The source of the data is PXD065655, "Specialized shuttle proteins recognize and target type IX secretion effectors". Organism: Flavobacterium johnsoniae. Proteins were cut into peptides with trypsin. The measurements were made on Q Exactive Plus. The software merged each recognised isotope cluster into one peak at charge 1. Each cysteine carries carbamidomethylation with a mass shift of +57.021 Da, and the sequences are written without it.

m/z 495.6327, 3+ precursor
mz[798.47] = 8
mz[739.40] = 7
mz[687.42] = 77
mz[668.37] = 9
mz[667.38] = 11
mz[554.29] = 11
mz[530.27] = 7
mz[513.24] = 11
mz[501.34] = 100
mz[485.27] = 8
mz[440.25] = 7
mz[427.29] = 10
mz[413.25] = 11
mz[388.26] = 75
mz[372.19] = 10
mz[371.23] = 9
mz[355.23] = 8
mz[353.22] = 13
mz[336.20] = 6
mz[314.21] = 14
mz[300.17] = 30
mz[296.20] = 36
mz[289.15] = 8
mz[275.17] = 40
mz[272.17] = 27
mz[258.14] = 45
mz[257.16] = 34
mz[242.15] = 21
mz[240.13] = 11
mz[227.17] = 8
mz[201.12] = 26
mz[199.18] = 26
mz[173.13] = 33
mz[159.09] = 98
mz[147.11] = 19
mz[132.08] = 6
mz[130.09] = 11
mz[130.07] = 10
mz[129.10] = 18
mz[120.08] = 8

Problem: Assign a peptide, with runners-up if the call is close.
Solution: ISLIGSNLWIIQK (confidence 0.99)

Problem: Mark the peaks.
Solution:
129.10 → y(1)-H2O
130.09 → y(1)-NH3
147.11 → y(1)
159.09 → imm. W
173.13 → a(2)
199.18 → internal LI-CO
201.12 → b(2)
227.17 → internal LI
242.15 → internal IQ
257.16 → y(2)-H2O
258.14 → y(2)-NH3
272.17 → internal LW-CO
275.17 → y(2)
296.20 → b(3)-H2O
300.17 → internal LW
314.21 → b(3)
355.23 → internal IIQ
371.23 → y(3)-NH3
372.19 → internal IGSN
388.26 → y(3)
413.25 → internal LWI
427.29 → b(4)
501.34 → y(4)
667.38 → b(7)-H2O
687.42 → y(5)
798.47 → b(8)

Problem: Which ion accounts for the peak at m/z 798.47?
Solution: Ion: b(8). m/z: 798.47. Corresponds to the first 8 residues (ISLIGSNL), charge 1+.

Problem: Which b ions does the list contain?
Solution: b2, b3, b4 and b8.